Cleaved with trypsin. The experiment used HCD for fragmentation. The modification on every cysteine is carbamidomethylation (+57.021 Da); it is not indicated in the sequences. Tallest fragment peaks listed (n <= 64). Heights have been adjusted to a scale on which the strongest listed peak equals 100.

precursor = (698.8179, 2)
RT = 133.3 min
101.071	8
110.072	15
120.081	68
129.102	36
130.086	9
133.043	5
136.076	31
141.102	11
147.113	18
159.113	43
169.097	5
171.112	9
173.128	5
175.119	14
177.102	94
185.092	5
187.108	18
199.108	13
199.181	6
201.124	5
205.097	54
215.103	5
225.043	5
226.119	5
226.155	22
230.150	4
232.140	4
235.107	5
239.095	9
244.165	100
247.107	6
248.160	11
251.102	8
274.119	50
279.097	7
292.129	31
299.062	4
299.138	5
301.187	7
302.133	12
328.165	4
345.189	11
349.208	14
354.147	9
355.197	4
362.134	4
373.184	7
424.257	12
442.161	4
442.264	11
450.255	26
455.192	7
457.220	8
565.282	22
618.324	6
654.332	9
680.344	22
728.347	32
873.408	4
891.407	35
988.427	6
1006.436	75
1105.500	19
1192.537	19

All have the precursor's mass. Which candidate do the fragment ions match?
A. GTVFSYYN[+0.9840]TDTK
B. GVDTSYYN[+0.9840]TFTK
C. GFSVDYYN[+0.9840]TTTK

Pick C, GFSVDYYN[+0.9840]TTTK. How many b and y ions match? 2 for A, 2 for B and 12 for C.

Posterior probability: 99%
Peak assignments:
mz,ion
147.113,y1 +K
248.160,y2 +T
349.208,y3 +T
450.255,y4 +T
565.282,y5 +N[+0.9840]
728.347,y6 +Y
891.407,y7 +Y
1006.436,y8 +D
1105.500,y9 +V
1192.537,y10 +S
205.097,b2 +GF
292.129,b3 +S
129.102,y1-18
130.086,y1-17
230.150,y2-18
988.427,y8-18
274.119,b3-18
373.184,b4-18
177.102,a2
159.113,internal SV-28
169.097,internal SV-18
187.108,internal SV
215.103,internal VD
235.107,internal FS
251.102,internal DY-28
279.097,internal DY
302.133,internal SVD
442.161,internal DYY
120.081,immonium F
136.076,immonium Y